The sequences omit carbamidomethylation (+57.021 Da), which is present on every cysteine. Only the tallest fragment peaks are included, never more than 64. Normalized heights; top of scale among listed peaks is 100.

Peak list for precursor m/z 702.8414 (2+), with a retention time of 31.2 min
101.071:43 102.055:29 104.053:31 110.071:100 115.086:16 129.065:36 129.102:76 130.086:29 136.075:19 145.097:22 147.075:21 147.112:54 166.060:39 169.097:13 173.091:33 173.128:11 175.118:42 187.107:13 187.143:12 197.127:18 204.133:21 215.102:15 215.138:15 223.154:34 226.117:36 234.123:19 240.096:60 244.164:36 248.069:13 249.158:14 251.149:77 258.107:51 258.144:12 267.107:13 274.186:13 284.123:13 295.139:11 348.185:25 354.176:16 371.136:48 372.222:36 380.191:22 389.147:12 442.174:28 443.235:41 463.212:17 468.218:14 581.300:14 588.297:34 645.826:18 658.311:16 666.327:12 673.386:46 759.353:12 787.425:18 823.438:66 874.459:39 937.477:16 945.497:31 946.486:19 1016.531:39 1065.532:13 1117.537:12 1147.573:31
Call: EQMAASNPSATGLK
Probability: 99%
Formula: C57H97N17O22S
Calculated mass: 1403.6715 Da
Mass error: -2.3 ppm
Matched intensity: 37%
Protein: non-specific serine/threonine protein kinase (LATS1, A0A671VBJ6)
Position in protein: 138-151
Organism: Sparus aurata
Ion assignments:
101.071 Q immonium
102.055 a1
104.053 M immonium
129.102 y1-H2O
130.086 y1-NH3
147.112 y1
240.096 b2-H2O
258.107 b2
371.136 b3-H2O
389.147 b3
442.174 b4-H2O
673.386 y7
787.425 y8
874.459 y9
945.497 y10
1016.531 y11
1147.573 y12

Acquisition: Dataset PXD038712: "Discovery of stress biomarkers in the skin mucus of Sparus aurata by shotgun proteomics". Species sampled: Sparus aurata. Enzymatic digestion was performed using trypsin. The data come from Q Exactive.